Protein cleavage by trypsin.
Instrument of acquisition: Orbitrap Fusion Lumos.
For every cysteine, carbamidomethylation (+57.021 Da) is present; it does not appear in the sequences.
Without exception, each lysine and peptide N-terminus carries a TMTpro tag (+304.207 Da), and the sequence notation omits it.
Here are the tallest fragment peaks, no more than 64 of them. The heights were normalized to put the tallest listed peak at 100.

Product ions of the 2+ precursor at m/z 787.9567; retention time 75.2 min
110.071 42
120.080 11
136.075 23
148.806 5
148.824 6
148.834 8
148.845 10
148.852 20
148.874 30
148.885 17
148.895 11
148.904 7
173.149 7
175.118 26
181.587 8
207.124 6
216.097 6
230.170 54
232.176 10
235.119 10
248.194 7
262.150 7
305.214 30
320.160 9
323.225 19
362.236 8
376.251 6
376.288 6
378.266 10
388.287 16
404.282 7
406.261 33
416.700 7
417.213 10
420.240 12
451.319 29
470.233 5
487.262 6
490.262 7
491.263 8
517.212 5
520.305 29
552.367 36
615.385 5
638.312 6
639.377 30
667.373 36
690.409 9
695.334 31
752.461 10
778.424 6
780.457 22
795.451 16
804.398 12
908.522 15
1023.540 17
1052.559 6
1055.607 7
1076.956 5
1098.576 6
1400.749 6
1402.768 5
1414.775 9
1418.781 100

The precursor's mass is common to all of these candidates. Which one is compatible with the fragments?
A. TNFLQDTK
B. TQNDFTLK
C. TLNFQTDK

Chosen: A (TNFLQDTK).

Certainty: almost certain
Peak annotations: 667.373 is b3; 552.367 is y2; 406.261 is b1; 305.214 is cleaved tag; 639.377 is a3; 451.319 is y1; 520.305 is b2; 780.457 is b4; 1023.540 is b6; 795.451 is y4; 908.522 is b5; 120.080 is F immonium; 378.266 is a1; 752.461 is a4; 1055.607 is y6; 778.424 is y4-NH3